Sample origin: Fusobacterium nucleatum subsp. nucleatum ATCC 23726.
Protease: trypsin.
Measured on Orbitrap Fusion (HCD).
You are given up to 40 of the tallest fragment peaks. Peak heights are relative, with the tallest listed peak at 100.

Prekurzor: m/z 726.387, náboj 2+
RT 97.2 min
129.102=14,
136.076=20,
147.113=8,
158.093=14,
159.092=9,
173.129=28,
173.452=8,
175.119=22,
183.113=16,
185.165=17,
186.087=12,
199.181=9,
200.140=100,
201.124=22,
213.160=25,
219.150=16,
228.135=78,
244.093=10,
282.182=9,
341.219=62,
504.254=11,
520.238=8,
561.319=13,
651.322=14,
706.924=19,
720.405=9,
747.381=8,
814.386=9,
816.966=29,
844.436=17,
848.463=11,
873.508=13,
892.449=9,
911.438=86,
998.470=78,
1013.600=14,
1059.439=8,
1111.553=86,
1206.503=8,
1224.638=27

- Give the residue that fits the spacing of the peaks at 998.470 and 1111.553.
  Measured gap 113.083 versus residue mass 113.084: a match to leucine or isoleucine (L/I).

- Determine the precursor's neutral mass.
  1450.759 Da, found by subtracting 1.00728 from the m/z and multiplying the difference by 2.

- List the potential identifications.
  - NLILSPYFSAGNR (confidence 99%)

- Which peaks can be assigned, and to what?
  200.140: a2
911.438: y8
1111.553: y10
228.135: b2
998.470: y9
341.219: b3
173.129: LS-CO internal
1224.638: y11
201.124: LS internal
175.119: y1
136.076: Y immonium
183.113: LS-H2O internal
158.093: y1-NH3
651.322: y6
504.254: y5
814.386: y7

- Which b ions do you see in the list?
  b2 and b3.

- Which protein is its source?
  Outer membrane insertion signal domain protein (HMPREF0397_0690, D5RBV5), residues 122 to 134.

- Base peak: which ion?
  Ion a2 is the peak at m/z 200.140: the first 2 residues (NL), charge 1+, minus CO.